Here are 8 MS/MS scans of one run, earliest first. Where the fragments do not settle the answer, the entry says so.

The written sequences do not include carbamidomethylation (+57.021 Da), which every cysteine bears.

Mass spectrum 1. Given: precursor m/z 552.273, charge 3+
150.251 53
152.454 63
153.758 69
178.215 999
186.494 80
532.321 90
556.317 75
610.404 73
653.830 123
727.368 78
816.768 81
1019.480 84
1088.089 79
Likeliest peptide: SNFSNSADDIK[+114.0429]SKK
Confidence: outside chance
Runners-up: SNFSNSADDIKSK[+114.0429]K (outside chance)
Ion assignments (top candidate):
mz,ion
653.83,y11++
727.37,y12++

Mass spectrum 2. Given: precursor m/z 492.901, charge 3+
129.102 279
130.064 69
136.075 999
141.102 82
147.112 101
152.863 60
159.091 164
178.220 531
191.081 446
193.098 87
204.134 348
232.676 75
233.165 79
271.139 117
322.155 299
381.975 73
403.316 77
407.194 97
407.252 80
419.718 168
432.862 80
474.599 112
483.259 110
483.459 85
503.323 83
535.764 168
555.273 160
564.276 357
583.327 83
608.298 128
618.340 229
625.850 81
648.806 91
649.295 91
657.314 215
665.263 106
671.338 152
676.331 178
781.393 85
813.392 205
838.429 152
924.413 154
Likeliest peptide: KKHVCCDCK[+114.0429]K
Confidence: favoured
Ion assignments:
mz,ion
129.10,b2++
147.11,y1+
407.19,b6++
813.39,b6+

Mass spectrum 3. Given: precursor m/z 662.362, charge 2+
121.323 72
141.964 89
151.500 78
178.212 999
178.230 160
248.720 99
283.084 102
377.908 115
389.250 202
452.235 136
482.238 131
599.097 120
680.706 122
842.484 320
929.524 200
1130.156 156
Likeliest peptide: GLSHSPWAVK[+114.0429]K
Confidence: favoured
Runners-up: GLSHSPWAVKK[+114.0429] (outside chance)
Ion assignments (top candidate):
mz,ion
389.25,y2+
482.24,b5+
842.48,y6+
929.52,y7+

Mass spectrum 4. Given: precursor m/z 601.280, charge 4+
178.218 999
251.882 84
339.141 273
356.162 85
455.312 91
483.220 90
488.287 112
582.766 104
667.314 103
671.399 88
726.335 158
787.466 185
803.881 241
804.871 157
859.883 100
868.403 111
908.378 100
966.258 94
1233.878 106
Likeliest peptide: SNHISQEGVMHK[+114.0429]EYCVNQK
Confidence: uncertain
Ion assignments:
mz,ion
339.14,b3+
488.29,y4+
667.31,b6+
803.88,y12++
859.88,y13-NH3++
868.40,y13++

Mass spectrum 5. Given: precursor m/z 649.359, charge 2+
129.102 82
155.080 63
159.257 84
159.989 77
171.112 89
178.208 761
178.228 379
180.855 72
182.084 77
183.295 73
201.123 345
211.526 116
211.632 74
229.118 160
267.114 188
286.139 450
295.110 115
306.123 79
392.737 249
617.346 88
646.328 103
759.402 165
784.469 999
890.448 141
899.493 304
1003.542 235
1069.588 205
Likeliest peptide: DLGLDPGK[+114.0429]QIK
Confidence: probable
Runners-up: DLGLDPGKQIK[+114.0429] (outside chance)
Backbone bonds with an ion: 4 of 10
Ion assignments (top candidate):
mz,ion
129.10,y1-H2O+
155.08,PG internal
171.11,LG internal
201.12,a2+
229.12,b2+
286.14,b3+
392.74,y6++
784.47,y6+
899.49,y7+

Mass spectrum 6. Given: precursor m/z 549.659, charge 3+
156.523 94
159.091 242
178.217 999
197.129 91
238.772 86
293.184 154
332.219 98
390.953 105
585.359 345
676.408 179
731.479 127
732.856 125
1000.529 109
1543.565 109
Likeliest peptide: NLHLVVSWLPVLEK
Confidence: uncertain
Ion assignments:
mz,ion
159.09,imm(W)
293.18,y5++
585.36,y5+
676.41,b6+

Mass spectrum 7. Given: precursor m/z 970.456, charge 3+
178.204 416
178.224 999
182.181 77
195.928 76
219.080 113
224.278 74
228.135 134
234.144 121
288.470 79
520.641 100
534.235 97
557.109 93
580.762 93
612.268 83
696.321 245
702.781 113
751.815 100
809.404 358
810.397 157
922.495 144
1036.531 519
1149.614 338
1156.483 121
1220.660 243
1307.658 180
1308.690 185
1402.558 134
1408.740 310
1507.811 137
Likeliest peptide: DMAK[+114.0429]SYYEANDVTSAINIIDEAFSK
Confidence: probable
Backbone bonds with an ion: 9 of 24
Ion assignments:
mz,ion
219.08,a2+
228.14,IN internal
234.14,y2+
696.32,y6+
809.40,y7+
922.50,y8+
1036.53,y9+
1149.61,y10+
1220.66,y11+
1402.56,b11+
1408.74,y13+
1507.81,y14+

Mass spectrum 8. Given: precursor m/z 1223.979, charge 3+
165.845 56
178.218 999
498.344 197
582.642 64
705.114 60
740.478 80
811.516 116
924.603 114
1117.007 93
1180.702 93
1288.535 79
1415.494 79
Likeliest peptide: SEDPLFVLEHSLPIDTQYYLEQQLAK[+114.0429]PLLR
Confidence: uncertain
Ion assignments:
mz,ion
498.34,y4+
740.48,y5+
811.52,y6+
924.60,y7+
1180.70,y9+

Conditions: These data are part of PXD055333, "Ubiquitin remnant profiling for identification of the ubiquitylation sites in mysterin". In terms of species, the sample is from Homo sapiens. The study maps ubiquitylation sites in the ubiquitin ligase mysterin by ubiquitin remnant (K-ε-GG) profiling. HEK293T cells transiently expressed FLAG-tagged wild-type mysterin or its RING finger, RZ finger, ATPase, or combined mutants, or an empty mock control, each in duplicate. Experimental condition: strain: HEK293T; material: cells; genotype: mysterin RING finger mutant (H4014N) overexpression; extract: K-ε-GG ubiquitin remnant peptide enrichment. Peptides were produced with trypsin as the protease. Data were collected with HCD fragmentation on Orbitrap Fusion Lumos.